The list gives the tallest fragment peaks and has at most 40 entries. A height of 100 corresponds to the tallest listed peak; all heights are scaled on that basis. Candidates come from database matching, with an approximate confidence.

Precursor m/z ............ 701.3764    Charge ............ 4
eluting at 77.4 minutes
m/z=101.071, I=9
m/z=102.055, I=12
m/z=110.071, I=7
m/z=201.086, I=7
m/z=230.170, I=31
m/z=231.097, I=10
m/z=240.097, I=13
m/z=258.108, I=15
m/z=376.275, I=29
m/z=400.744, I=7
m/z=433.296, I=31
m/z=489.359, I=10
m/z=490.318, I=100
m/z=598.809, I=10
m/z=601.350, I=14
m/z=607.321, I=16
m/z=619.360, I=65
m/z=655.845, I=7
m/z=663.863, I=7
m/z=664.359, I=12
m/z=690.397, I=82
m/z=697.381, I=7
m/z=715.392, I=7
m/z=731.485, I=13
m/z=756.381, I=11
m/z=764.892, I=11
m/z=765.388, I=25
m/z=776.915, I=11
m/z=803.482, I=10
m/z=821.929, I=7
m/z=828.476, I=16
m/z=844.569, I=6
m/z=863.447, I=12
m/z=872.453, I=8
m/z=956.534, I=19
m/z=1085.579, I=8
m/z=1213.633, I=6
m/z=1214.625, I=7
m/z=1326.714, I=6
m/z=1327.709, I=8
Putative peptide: ENK[TMT6plex]NLQQEISDLTEQIAEGGK[TMT6plex], 0.99
Mods: a TMT 6/10/11-plex tag on K3 and a TMT 6/10/11-plex tag on K21 | Elemental formula: C113[13C]8H202N30[15N]2O43 | Monoisotopic mass: 2801.4813 Da | Bond coverage: 13 of 20 | Order not fixed by the main ion series: E1-K3, Q7-E8, S10-D11, L12-Q15
Ions assigned:
376.28,y1
433.30,y2
490.32,y3
619.36,y4
690.40,y5
803.48,y6
601.35,b3
715.39,b4
828.48,b5
956.53,b6
1213.63,b8
607.32,b8^2
1326.71,b9
663.86,b9^2
764.89,b11^2
697.38,b4-H2O
598.81,b8-NH3^2
756.38,b11-NH3^2
863.45,b13-NH3^2
102.06,a1
201.09,int AE
231.10,int TE
240.10,int QE-H2O
258.11,int QE
101.07,immonium Q
230.17,whole tag
1327.71,b9+i

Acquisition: Organism(s): Mus musculus. Experimental condition: strain: C57BL/6J; material: quadriceps muscle; extract: TiO2 phosphopeptide enrichment (acetyl-lysine flow-through); sex: female; mixed groups: young, aged, aged + Corylin, pooled reference. Proteins were proteolysed with trypsin. The spectra were recorded on Orbitrap Fusion Lumos.